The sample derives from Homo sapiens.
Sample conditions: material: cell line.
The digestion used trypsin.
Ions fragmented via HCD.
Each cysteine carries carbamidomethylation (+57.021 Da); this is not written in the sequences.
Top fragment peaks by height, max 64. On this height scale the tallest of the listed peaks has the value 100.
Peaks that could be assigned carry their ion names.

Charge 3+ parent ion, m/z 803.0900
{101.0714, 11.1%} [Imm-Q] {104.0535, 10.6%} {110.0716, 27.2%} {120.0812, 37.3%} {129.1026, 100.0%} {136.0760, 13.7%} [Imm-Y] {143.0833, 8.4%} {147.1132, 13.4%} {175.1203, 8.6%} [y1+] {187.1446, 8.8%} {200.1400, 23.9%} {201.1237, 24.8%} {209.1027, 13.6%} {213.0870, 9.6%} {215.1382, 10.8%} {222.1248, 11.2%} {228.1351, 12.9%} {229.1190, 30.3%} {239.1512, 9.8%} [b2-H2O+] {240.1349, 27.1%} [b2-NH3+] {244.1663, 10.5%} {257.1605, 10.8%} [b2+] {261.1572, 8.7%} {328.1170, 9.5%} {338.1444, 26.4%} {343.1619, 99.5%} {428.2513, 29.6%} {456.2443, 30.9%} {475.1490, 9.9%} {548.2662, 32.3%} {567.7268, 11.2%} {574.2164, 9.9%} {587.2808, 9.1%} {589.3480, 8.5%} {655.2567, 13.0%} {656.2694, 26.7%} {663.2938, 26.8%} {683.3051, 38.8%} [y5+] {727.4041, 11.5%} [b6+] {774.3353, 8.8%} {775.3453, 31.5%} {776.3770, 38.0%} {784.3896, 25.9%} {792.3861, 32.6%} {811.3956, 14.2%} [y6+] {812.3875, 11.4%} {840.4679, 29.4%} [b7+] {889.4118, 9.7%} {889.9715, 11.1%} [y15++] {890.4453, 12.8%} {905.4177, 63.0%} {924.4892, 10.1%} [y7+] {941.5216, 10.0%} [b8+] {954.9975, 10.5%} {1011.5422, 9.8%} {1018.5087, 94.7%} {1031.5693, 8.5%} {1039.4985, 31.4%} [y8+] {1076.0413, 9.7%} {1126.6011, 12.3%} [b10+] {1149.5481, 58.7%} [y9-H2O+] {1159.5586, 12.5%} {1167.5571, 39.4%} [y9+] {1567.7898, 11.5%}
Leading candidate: KQELEVLTANIQDLKEEYSR via the M+1 peak (very likely)
Molecular formula: C104H172N28O37; Species: Homo sapiens; Measured neutral mass: 2406.248 Da (M+1 peak)